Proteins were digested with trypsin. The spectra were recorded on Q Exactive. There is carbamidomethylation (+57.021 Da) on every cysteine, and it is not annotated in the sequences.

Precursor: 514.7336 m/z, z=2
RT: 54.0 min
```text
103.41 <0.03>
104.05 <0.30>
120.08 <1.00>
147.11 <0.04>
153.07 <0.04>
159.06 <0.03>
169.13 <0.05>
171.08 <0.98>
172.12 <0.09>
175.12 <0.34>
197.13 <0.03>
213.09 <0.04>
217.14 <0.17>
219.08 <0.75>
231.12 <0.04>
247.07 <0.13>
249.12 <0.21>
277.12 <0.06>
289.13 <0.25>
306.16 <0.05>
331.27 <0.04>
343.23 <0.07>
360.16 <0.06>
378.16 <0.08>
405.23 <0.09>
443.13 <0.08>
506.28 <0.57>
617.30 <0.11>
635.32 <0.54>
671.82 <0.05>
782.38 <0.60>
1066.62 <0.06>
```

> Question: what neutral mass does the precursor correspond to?
1027.453 Da; that is (m/z − 1.00728) times 2.

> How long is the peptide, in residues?
8 residues long.

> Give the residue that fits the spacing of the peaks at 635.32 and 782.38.
The distance between the peaks is 147.06, which fits the residue mass of phenylalanine (F), 147.07.

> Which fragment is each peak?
{"imm. M": 104.05, "imm. F": 120.08, "y1": 175.12, "a2": 219.08, "internal VM": 231.12, "b2": 247.07, "internal FE-CO": 249.12, "internal FE": 277.12, "y2-NH3": 289.13, "y2": 306.16, "internal FET-H2O": 360.16, "internal FET": 378.16, "y3": 405.23, "y4": 506.28, "y5-H2O": 617.30, "y5": 635.32, "y6": 782.38}

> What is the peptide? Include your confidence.
DMFETVMR (prob. 0.99)

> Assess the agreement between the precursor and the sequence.
By calculation the m/z is 514.7306, which means an error of +5.8 ppm.

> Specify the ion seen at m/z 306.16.
The peak at m/z 306.16 comes from y2, that is, the last 2 residues (MR), charge 1+.

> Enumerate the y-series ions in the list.
y1, y2, y3, y4, y5 and y6.